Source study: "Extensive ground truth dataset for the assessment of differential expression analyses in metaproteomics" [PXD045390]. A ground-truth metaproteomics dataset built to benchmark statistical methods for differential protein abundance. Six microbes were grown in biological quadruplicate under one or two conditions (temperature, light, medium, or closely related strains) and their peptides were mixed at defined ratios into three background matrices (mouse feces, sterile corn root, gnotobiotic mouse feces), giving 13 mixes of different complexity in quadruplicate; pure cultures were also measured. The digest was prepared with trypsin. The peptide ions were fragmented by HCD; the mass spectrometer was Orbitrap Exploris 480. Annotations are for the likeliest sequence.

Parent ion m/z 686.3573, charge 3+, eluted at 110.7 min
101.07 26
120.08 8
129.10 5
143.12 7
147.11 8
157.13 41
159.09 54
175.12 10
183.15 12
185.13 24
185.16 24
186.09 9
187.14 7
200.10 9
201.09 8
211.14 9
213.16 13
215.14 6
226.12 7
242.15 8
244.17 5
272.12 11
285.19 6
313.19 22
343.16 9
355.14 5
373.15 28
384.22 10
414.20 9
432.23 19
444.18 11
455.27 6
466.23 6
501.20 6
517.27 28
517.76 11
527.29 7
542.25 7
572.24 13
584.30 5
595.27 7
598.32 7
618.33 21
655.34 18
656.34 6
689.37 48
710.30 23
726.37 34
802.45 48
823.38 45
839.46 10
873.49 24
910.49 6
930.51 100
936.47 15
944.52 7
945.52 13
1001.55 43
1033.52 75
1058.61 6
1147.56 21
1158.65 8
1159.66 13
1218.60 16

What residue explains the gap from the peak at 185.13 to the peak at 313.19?
Peak-to-peak difference 128.06; matches glutamine (Q), residue mass 128.06.

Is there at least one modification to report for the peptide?
No reportable modification.

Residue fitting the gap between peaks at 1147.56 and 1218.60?
That is a gap of 71.04, so it matches alanine (A) (residue mass 71.04).

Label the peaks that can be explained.
y9 = 1033.52, y7 = 823.38, a2 = 157.13, b8 = 726.37, y9^2 = 517.27, immonium Q = 101.07, b2 = 185.13, y6 = 710.30, b3 = 313.19, y10 = 1147.56, b7 = 655.34, y11 = 1218.60, y8 = 936.47, internal AAE = 272.12, b9 = 839.46, b4 = 384.22, internal AAEA = 343.16, y1 = 147.11, y5 = 595.27, b10 = 910.49, b5 = 455.27, y4 = 466.23, a3 = 285.19, y1-H2O = 129.10, b6 = 584.30

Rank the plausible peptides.
ALQAAEAAIANPLLDETSMK [0.99]
Likely co-fragmented peptide: ADWAGALATGWVR [z=2] - y1 = 175.12, b3 = 373.15, b4 = 444.18, b6 = 572.24, y5 = 618.33, y6 = 689.37, y7 = 802.45, y8 = 873.49, y9 = 930.51, y10 = 1001.55